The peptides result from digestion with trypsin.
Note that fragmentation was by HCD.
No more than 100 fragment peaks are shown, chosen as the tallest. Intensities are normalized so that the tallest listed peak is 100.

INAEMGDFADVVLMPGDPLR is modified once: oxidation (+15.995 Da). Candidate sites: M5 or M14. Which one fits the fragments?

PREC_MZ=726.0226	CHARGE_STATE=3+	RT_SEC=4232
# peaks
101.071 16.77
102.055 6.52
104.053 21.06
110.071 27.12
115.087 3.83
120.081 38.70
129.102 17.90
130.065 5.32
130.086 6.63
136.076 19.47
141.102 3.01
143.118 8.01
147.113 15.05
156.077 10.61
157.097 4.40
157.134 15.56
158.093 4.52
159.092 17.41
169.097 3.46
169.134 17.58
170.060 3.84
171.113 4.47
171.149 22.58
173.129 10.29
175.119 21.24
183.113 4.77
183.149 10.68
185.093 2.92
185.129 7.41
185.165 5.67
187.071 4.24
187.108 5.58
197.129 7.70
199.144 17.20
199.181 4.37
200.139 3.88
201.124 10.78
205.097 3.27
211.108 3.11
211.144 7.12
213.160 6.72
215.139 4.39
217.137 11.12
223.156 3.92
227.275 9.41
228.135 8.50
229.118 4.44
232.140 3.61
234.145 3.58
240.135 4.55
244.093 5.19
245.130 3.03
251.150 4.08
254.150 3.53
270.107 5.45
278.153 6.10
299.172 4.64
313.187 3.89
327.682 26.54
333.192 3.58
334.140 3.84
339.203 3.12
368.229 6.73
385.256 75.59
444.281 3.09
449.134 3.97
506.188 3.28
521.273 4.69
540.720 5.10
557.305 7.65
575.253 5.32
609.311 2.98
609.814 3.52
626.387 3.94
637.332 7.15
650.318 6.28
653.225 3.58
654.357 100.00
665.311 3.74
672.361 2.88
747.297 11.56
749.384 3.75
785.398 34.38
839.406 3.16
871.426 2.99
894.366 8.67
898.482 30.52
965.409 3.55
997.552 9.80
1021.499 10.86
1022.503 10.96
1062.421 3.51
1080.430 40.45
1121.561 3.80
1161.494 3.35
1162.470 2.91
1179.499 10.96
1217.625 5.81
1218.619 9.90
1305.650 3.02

The residue carrying it is M5: INAEM[Oxidation]GDFADVVLMPGDPLR. Ion(s) y7 at 785.398, y8 at 898.482 and b10 at 1080.430: match for M5, no match for M14.

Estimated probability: 99%
Fragment assignments: [(654.357, "y6"), (385.256, "y3"), (1080.430, "b10"), (120.081, "imm(F)"), (785.398, "y7"), (898.482, "y8"), (327.682, "y6^2+"), (171.149, "VV-CO internal"), (175.119, "y1"), (104.053, "imm(M)"), (199.144, "VV internal"), (747.297, "b7"), (217.137, "LM-CO internal"), (1179.499, "b11"), (183.149, "PL-CO internal"), (997.552, "y9"), (894.366, "b8"), (228.135, "b2"), (557.305, "y5"), (637.332, "y6-NH3"), (211.144, "PL internal"), (368.229, "y3-NH3"), (213.160, "VL internal"), (102.055, "imm(E)"), (185.165, "VL-CO internal"), (270.107, "PGD internal"), (575.253, "b5"), (299.172, "b3"), (158.093, "y1-NH3"), (187.071, "AD internal"), (449.134, "EM[Oxidation]GD internal"), (200.139, "a2"), (334.140, "DFA internal"), (965.409, "b9"), (1062.421, "b10-H2O"), (1161.494, "b11-H2O"), (211.108, "b2-NH3"), (245.130, "LM internal"), (1162.470, "b11-NH3")]